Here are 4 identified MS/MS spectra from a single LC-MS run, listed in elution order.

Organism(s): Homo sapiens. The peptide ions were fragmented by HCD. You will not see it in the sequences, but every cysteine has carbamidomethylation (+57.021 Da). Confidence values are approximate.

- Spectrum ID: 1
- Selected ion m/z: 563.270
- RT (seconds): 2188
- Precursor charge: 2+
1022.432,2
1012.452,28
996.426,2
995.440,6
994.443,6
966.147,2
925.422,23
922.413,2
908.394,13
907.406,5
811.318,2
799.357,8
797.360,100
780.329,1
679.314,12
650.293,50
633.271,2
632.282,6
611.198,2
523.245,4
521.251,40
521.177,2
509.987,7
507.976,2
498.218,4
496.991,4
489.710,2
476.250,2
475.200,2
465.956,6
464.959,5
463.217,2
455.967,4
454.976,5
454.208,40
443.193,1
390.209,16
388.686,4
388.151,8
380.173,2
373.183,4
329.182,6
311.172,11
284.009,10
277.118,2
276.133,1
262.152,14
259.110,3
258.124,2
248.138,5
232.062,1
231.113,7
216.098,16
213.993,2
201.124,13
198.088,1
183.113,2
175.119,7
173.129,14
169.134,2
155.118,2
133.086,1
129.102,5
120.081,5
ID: LSQFEMQSR
How sure: high
Identified fragments:
797.360  y6
650.293  y5
454.208  y7-H2O++
521.251  y4
1012.452  y8
925.422  y7
216.098  internal SQ
390.209  y3
173.129  a2
262.152  y2
908.394  y7-NH3
201.124  b2
311.172  b3-H2O
175.119  y1
632.282  y5-H2O
329.182  b3
995.440  y8-H2O isotope
994.443  y8-H2O
248.138  internal QF-CO
907.406  y7-H2O
120.081  imm. F
373.183  y3-NH3
498.218  y8-NH3++
259.110  internal FE-H2O
183.113  b2-H2O
476.250  b4
277.118  internal FE
633.271  y5-NH3
463.217  y7++
198.088  internal SQ-H2O
276.133  internal QF
780.329  y6-NH3

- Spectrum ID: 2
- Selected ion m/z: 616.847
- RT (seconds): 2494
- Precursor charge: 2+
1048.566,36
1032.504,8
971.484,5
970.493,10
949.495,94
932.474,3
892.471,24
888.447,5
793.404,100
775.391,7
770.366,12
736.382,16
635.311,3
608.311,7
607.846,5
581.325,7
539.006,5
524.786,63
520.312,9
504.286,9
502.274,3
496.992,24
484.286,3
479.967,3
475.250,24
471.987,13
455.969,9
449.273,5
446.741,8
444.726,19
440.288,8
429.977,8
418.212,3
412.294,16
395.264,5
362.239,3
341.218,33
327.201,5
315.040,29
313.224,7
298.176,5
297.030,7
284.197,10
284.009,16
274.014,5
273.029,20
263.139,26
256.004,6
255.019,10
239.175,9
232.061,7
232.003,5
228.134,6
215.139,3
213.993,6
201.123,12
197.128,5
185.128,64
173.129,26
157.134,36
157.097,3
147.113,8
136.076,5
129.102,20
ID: ALVGVGSEASSKK
How sure: high
Identified fragments:
793.404  y8
949.495  y10
185.128  b2
524.786  y11++
157.134  a2
1048.566  y11
341.218  b4
475.250  y10++
892.471  y9
129.102  y1-H2O
412.294  a5
736.382  y7
284.197  b3
520.312  y5
446.741  y9++
440.288  b5
147.113  y1
581.325  y12++
775.391  y8-H2O
313.224  a4
449.273  y4
607.846  p-H2O++
932.474  y10-NH3
157.097  internal VG
362.239  y3

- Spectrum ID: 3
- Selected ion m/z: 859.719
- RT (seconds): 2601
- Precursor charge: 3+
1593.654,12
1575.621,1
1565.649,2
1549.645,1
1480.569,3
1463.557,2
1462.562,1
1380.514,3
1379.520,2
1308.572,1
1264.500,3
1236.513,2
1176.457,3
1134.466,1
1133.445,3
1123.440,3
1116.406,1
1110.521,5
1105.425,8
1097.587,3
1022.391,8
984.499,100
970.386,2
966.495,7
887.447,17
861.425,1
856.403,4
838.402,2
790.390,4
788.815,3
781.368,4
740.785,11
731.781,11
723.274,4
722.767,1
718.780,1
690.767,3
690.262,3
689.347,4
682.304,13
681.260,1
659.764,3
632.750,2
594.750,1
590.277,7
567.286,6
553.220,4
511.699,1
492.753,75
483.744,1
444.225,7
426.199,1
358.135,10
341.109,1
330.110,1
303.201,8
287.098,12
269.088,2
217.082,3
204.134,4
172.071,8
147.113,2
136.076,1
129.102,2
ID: NGDAPEDRDYMDTLPPTVGDDVGK
How sure: high
Identified fragments:
984.499  y10
492.753  y10++
887.447  y9
1593.654  b14
287.098  b3
740.785  b13++
731.781  b13-H2O++
358.135  b4
303.201  y3
172.071  b2
444.225  y9++
966.495  y10-H2O
590.277  y6
1110.521  y20++
790.390  y8
689.347  y7
204.134  y2
1480.569  b13
1133.445  b10
690.767  b12++ isotope
690.262  b12++
217.082  internal DT
1264.500  b11
1097.587  y11
788.815  b14-NH3++
1463.557  b13-NH3
269.088  b3-H2O
1379.520  b12
970.386  b9
632.750  b11++
147.113  y1
129.102  y1-H2O
1565.649  a14
1575.621  b14-H2O
1462.562  b13-H2O
483.744  y10-H2O++
136.076  imm. Y
341.109  b4-NH3

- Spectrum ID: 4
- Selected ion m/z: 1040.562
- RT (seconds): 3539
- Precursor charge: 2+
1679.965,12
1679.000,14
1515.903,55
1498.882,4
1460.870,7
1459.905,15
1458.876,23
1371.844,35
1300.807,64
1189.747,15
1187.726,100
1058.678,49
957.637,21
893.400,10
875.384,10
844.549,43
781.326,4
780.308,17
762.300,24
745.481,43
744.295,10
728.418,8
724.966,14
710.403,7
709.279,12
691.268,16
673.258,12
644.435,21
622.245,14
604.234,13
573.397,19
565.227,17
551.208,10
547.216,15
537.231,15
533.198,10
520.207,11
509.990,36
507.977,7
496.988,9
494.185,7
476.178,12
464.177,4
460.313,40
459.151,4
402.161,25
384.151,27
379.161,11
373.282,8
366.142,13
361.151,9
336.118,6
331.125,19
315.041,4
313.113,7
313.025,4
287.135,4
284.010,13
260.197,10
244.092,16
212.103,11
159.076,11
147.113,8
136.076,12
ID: ASAGDYGSAIETLVTAISLIK
How sure: high
Identified fragments:
1187.726  y11
1300.807  y12
1515.903  y15
1058.678  y10
745.481  y7
844.549  y8
460.313  y4
1371.844  y13
384.151  b5-H2O
402.161  b5
762.300  b9-H2O
1458.876  y14
644.435  y6
957.637  y9
573.397  y5
331.125  internal SAGD
780.308  b9
565.227  b6
691.268  b8-H2O
244.092  internal AGD
547.216  b6-H2O
537.231  a6
622.245  b7
604.234  b7-H2O
136.076  imm. Y
709.279  b8
159.076  b2
212.103  b3-H2O
379.161  internal YGSA
893.400  b10
875.384  b10-H2O
260.197  y2
147.113  y1
373.282  y3
336.118  internal GDY
287.135  b4
1498.882  y15-NH3